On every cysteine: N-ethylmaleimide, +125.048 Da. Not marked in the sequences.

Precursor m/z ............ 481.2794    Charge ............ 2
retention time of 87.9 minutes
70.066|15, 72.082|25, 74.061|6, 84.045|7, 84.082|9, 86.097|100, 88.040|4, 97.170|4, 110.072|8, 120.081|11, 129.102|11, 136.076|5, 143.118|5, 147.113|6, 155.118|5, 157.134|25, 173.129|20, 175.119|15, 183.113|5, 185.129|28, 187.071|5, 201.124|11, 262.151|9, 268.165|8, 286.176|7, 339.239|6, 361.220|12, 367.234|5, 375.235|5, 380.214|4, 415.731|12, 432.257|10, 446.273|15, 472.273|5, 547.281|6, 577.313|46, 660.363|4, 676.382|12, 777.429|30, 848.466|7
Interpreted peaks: 175.119 y1 +R, 375.235 y3 +TV, 446.273 y4 +A, 577.313 y5 +M, 676.382 y6 +V, 777.429 y7 +T, 848.466 y8 +A, 185.129 b2 +LA, 286.176 b3 +T, 380.214 y7-H2O 2+, 415.731 y8-H2O 2+, 268.165 b3-H2O, 367.234 b4-H2O, 157.134 a2, 472.273 parent-H2O 2+, 173.129 internal TV-CO, 183.113 internal TV-H2O, 201.124 internal TV, 72.082 imm. V, 74.061 imm. T, 86.097 imm. L/I
Sequence: LATVMATVR (almost certain)
Mods: none
Chemical formula: C41H76N12O12S
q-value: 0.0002
Measured neutral mass: 960.544 Da
Residues the ladder does not order: T7-V8

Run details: Taxonomy: Drosophila melanogaster. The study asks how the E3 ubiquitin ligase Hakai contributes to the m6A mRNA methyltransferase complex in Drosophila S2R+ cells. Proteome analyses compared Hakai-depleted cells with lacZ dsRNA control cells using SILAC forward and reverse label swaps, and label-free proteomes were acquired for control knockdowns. The sample was digested using trypsin. Mass spectrometer: Q Exactive Plus. Fragmentation method: HCD.